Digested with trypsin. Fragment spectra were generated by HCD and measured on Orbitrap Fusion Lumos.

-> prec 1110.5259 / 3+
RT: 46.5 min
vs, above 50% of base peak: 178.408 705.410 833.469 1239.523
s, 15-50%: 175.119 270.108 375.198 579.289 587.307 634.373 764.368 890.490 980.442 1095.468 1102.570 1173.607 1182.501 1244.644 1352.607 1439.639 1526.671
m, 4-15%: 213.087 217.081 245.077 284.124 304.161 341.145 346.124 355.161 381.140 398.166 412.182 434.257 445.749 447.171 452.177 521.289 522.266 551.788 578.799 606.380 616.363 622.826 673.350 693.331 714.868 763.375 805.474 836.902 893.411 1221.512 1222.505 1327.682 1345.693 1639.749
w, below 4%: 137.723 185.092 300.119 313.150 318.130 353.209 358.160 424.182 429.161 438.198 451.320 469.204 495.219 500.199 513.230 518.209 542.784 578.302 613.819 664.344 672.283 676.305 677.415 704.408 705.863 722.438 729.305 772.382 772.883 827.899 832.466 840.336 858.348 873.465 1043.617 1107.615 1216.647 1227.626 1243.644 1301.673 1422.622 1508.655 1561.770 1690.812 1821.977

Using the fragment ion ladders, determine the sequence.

The neutral mass of the precursor (m/z 1110.5259, 3+) is 3328.556 Da.

Series: y; read from: C-terminus; start: water plus a proton (19.018):
y1 175.119: +156.101 = R
y2 304.161: +129.042 = E
y3 375.198: +71.037 = A
y4 522.266: +147.068 = F
y5 579.289: +57.023 = G
y6 693.331: +114.042 = N
y7 764.368: +71.037 = A
y8 893.411: +129.043 = E
y9 980.442: +87.031 = S
y10 1095.468: +115.026 = D
y11 1182.501: +87.033 = S
y12 1239.523: +57.022 = G
y13 1352.607: +113.084 = L/I
y14 1439.639: +87.032 = S
y15 1526.671: +87.032 = S
y16 1639.749: +113.078 = L/I
From the final y ion to the full peptide (MH+): 1689.81 = a gap that this step does not resolve

The b-ion series, read from the N-terminus, with a start of 1.007 (one proton):
b1 434.257: +433.250 = E with the terminal +304.21
b2 521.289: +87.032 = S
b3 634.373: +113.084 = L/I
b4 705.410: +71.037 = A
b5 833.469: +128.059 = Q
b6 890.490: +57.021 = G
b8 1102.570: +212.080 = perhaps D + P (order unknown)
b9 1173.607: +71.037 = A
b10 1244.644: +71.037 = A
b11 1345.693: +101.049 = T
b13 1561.770: +216.077 = perhaps D + T, or E + S (order unknown)
b14 1690.812: +129.042 = E

Combined: [TMTpro]-ESLAQG[212.080]AAT[216.077]ELSSLGSDSEANGFAER. These steps give only the mass of each gap. Mass does not tell L from I, so L stands for either.

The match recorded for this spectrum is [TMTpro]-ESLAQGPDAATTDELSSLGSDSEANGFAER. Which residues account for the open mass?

PD weighs 212.080, for the gap of 212.080.
TD weighs 216.075, for the gap of 216.077.
Total: 3328.550 Da calculated, 3328.556 Da from the precursor.

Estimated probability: 99%
Fragment matches: 1239.523 = y12 | 833.469 = b5 | 705.410 = b4 | 980.442 = y9 | 1244.644 = b10 | 890.490 = b6 | 634.373 = b3 | 1173.607 = b9 | 1182.501 = y11 | 1102.570 = b8 | 764.368 = y7 | 1526.671 = y15 | 1439.639 = y14 | 375.198 = y3 | 1352.607 = y13 | 175.119 = y1 | 270.108 = GPD internal | 579.289 = y5 | 1095.468 = y10 | 693.331 = y6 | 434.257 = b1 | 521.289 = b2 | 1222.505 = y12-NH3 | 1345.693 = b11 | 447.171 = TTDE internal | 346.124 = TDE internal | 284.124 = PDA internal | 1221.512 = y12-H2O | 341.145 = GPDA internal | 893.411 = y8 | 213.087 = PD internal | 805.474 = a5 | 304.161 = y2 | 398.166 = QGPD internal | 616.363 = b3-H2O | 217.081 = TD internal | 245.077 = DE internal | 1327.682 = b11-H2O | 1639.749 = y16 | 522.266 = y4 | 606.380 = a3 | 355.161 = PDAA internal | 1508.655 = y15-H2O | 1216.647 = a10 | 185.092 = PD-CO internal | 1561.770 = b13 | 677.415 = a4 | 318.130 = TTD internal | 1422.622 = y14-NH3 | 358.160 = DEL internal | 300.119 = TTD-H2O internal | 1227.626 = b10-NH3 | 1690.812 = b14 | 676.305 = y6-NH3 | 873.465 = b6-NH3